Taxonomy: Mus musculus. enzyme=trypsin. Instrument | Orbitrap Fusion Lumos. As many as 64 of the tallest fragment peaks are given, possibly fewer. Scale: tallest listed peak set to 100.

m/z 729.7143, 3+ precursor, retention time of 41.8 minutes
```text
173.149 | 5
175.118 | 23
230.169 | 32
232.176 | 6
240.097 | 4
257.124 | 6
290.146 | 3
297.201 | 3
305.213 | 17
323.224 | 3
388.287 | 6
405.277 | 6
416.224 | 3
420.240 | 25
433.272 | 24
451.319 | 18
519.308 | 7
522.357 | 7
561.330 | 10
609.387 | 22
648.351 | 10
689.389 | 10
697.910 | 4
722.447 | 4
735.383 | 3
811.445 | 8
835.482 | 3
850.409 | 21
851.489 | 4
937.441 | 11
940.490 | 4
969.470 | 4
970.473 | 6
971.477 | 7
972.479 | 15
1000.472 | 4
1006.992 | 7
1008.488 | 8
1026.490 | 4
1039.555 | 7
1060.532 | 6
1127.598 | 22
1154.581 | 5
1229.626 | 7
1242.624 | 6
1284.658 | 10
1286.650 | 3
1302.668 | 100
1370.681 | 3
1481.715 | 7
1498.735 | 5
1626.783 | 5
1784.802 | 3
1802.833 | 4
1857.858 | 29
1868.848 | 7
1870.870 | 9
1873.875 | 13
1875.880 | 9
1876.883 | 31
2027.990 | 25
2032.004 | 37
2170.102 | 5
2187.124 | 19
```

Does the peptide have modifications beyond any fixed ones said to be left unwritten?
Yes, the peptide bears a TMTpro tag on the N-terminus and a TMTpro tag on K10.

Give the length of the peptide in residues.
Peptide length = 12 residues.

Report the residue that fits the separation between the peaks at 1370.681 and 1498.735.
The match is glutamine (Q): gap 128.054, residue mass 128.059.

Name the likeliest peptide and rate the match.
(+304.21)-QQQQQDFEEK(+304.21)DR, confident

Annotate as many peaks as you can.
y1+ (175.118), y2+ (290.146), y3+ (722.447), y4+ (851.489), y6+ (1127.598), y7+ (1242.624), y8+ (1370.681), y9+ (1498.735), b1+ (433.272), b2+ (561.330), b3+ (689.389), b6+ (1060.532), y9-NH3+ (1481.715), b10-H2O++ (940.490), a1+ (405.277), precursor+ (2187.124), whole tag (305.213)
Probably co-isolated: (+304.21)-DVESDSAK(+304.21), 2+, precursor 729.90. Ions: y1+ (451.319), b2+ (519.308), y2+ (522.357), y3+ (609.387), b3+ (648.351), b4+ (735.383), y5+ (811.445), b5+ (850.409), b6+ (937.441), y7+ (1039.555)